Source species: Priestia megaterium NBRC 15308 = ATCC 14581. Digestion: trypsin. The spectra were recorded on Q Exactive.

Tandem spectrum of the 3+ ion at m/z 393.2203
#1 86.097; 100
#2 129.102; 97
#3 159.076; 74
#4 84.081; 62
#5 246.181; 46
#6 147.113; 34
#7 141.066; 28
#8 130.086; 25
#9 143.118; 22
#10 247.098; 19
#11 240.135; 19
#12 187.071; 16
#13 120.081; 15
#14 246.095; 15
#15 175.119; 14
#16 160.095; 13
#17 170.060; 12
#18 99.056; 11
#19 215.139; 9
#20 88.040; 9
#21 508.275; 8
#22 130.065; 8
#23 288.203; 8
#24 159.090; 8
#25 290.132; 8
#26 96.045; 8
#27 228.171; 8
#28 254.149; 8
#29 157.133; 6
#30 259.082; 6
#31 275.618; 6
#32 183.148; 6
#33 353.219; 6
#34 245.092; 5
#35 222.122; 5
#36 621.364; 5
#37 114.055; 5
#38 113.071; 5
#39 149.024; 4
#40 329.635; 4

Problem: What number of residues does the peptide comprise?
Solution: Number of residues: 10.

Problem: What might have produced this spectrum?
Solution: DAIEKIFDVK
How sure: 99%
Close rivals: none

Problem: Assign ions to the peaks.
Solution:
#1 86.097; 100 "Imm-L/I"
#2 129.102; 97 "y1-H2O"
#3 159.076; 74 "a2"
#4 84.081; 62 "Imm-K-NH3"
#5 246.181; 46 "y2"
#6 147.113; 34 "y1"
#7 141.066; 28 "none"
#8 130.086; 25 "y1-NH3"
#9 143.118; 22 "none"
#10 247.098; 19 "none"
#11 240.135; 19 "none"
#12 187.071; 16 "b2"
#13 120.081; 15 "Imm-F"
#14 246.095; 15 "none"
#15 175.119; 14 "none"
#16 160.095; 13 "none"
#17 170.060; 12 "none"
#18 99.056; 11 "none"
#19 215.139; 9 "none"
#20 88.040; 9 "a1"
#21 508.275; 8 "y4"
#22 130.065; 8 "none"
#23 288.203; 8 "none"
#24 159.090; 8 "none"
#25 290.132; 8 "none"
#26 96.045; 8 "none"
#27 228.171; 8 "y2-H2O"
#28 254.149; 8 "none"
#29 157.133; 6 "none"
#30 259.082; 6 "none"
#31 275.618; 6 "none"
#32 183.148; 6 "none"
#33 353.219; 6 "none"
#34 245.092; 5 "none"
#35 222.122; 5 "none"
#36 621.364; 5 "y5"
#37 114.055; 5 "none"
#38 113.071; 5 "none"
#39 149.024; 4 "none"
#40 329.635; 4 "none"

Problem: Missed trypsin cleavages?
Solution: 1 altogether: after K5.

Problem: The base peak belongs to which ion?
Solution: The peak at m/z 86.097 is the ion Imm-L/I, which here means the immonium ion of leucine or isoleucine.

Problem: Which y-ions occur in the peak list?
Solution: y1, y2, y4 and y5.